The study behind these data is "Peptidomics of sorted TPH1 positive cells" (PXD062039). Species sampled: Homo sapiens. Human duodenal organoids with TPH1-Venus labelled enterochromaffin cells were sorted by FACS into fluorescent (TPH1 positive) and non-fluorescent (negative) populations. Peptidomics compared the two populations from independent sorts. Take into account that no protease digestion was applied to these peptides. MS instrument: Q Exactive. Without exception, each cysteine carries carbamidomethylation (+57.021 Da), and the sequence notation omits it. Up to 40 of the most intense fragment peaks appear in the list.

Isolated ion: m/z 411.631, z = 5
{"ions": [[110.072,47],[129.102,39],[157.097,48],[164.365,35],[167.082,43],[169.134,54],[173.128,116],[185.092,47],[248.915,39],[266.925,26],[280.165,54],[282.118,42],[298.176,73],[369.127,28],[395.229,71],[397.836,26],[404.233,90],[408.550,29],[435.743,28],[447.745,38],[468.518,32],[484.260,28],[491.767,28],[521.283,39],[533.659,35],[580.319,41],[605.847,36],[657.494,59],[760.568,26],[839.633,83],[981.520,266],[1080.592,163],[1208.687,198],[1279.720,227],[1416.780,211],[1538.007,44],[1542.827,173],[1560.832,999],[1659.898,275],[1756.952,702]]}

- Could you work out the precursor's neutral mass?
  Multiplying (m/z − 1.00728) by 5 gives a neutral mass of 2053.119 Da.

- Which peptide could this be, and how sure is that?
  PSLPVGSHAKVSSPQPRGPR
Estimated probability: 0.99
Alternatives: -

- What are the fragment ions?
  Imm-H = 110.072 | a2 = 157.097 | b2-H2O = 167.082 | b2 = 185.092 | b3-H2O = 280.165 | internal GSH = 282.118 | b3 = 298.176 | b4 = 395.229 | y7^2+ = 404.233 | y8^2+ = 447.745 | y9 = 981.520 | y10 = 1080.592 | y11 = 1208.687 | y12 = 1279.720 | y13 = 1416.780 | y15-H2O = 1542.827 | y15 = 1560.832 | y16 = 1659.898 | y17 = 1756.952

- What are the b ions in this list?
  b2, b3 and b4.